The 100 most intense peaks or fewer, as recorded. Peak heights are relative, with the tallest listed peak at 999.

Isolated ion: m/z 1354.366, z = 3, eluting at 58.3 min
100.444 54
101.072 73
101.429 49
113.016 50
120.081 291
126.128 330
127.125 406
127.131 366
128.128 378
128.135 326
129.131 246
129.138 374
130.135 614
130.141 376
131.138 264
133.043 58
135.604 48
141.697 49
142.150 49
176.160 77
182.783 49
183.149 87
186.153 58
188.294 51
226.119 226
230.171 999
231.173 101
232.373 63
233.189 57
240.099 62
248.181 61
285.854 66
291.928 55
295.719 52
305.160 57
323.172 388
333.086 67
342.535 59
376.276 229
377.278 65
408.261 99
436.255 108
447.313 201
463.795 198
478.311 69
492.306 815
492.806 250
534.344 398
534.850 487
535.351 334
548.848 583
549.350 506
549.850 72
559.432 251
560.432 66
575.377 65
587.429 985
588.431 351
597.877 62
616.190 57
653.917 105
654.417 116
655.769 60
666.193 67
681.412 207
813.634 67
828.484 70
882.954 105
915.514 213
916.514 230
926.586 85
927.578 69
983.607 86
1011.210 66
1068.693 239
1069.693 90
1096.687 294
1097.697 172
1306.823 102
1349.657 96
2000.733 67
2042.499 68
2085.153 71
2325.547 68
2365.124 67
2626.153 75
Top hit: (tmt)-K(tmt)PQNGIPLPPQIFNEEQYC(cam)GDFDSFFSAK(tmt) (good)
PTMs: a TMT 6/10/11-plex tag on the N-terminus, a TMT 6/10/11-plex tag on K1, carbamidomethylation on C19 and a TMT 6/10/11-plex tag on K29 | Elemental formula: C178[13C]12H281N40[15N]3O53S | Cleavages seen: 12 of 28 | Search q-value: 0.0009 | Protein: SH3 domain-binding glutamic acid-rich protein (Sh3bgr, Q9WUZ7)
Marked peaks:
| m/z | ion |
|---|---|
| 101.072 | imm. Q |
| 120.081 | imm. F |
| 126.128 | tag reporter |
| 127.125 | tag reporter |
| 127.131 | tag reporter |
| 128.128 | tag reporter |
| 128.135 | tag reporter |
| 129.131 | tag reporter |
| 129.138 | tag reporter |
| 130.135 | tag reporter |
| 130.141 | tag reporter |
| 131.138 | tag reporter |
| 133.043 | imm. C(cam) |
| 226.119 | PQ internal |
| 230.171 | intact tag |
| 231.173 | intact tag M+1 |
| 323.172 | PPQ internal |
| 333.086 | C(cam)GD internal |
| 376.276 | y1 |
| 377.278 | y1 M+1 |
| 436.255 | LPPQ internal |
| 447.313 | y2 |
| 463.795 | b4²⁺ |
| 492.306 | b5²⁺ |
| 492.806 | b5²⁺ M+1 |
| 534.344 | y3 |
| 548.848 | b6²⁺ |
| 549.350 | b6²⁺ M+1 |
| 549.850 | b6²⁺ M+2 |
| 559.432 | a1 |
| 560.432 | a1 M+1 |
| 587.429 | b1 |
| 588.431 | b1 M+1 |
| 653.917 | b8²⁺ |
| 654.417 | b8²⁺ M+1 |
| 681.412 | y4 |
| 828.484 | y5 |
| 915.514 | y6 |
| 916.514 | y6 M+1 |
| 926.586 | b4 |
| 983.607 | b5 |
| 1068.693 | a6 |
| 1069.693 | a6 M+1 |
| 1096.687 | b6 |
| 1097.697 | b6 M+1 |
| 1306.823 | b8 |
| 1349.657 | y10 |

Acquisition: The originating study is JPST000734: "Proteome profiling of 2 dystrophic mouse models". This sample is of Mus musculus origin. Sample conditions: strain: C57BL/6 background; material: tibialis anterior muscle; health: mixed: healthy and Duchenne muscular dystrophy models; time: 80 weeks of age; multiplexed genotypes: wild type, mdx, mdx52 (3 mice each); fraction: IEF fraction 48. The protease used was trypsin. Instrument: Q Exactive (fragmentation by HCD).